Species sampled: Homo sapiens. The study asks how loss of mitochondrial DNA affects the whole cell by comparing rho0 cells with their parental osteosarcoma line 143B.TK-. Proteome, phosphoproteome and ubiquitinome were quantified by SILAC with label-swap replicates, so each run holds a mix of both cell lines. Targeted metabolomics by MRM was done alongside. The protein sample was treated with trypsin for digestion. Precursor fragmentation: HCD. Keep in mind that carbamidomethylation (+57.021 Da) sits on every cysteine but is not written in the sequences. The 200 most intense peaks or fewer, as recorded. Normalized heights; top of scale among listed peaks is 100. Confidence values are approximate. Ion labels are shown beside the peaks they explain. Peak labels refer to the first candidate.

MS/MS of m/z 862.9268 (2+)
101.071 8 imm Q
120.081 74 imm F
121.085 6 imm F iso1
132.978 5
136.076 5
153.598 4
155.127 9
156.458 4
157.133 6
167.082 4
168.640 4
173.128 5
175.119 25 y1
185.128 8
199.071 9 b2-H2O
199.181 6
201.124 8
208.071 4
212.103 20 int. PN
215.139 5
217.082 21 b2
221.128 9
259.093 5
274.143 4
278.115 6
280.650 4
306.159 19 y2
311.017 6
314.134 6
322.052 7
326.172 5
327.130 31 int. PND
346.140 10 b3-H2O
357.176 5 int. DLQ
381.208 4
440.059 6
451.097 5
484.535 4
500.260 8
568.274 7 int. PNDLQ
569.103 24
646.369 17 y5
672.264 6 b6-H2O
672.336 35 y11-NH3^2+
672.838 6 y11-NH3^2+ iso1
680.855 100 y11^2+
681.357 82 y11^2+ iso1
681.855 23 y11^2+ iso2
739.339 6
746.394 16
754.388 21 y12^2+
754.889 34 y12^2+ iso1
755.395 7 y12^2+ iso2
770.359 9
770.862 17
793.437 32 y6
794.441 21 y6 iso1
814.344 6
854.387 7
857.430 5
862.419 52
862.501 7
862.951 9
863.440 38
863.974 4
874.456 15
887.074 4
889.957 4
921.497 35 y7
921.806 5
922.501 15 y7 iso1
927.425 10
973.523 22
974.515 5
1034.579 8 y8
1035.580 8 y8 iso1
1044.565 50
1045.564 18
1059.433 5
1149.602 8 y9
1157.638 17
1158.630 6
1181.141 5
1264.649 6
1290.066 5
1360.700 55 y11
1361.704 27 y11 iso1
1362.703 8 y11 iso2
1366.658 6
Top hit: ESFPNDLQFNILMR with an M+1 precursor, fairly high, 90%
Calculated mass: 1722.8399 Da
Explained intensity: 59%
Bonds covered: 9 of 13
Protein's organism: Homo sapiens
Observed mass: 1723.839 Da (M+1 peak)
Order not shown by the fragments: E1-S2, P4-N5, N10-L12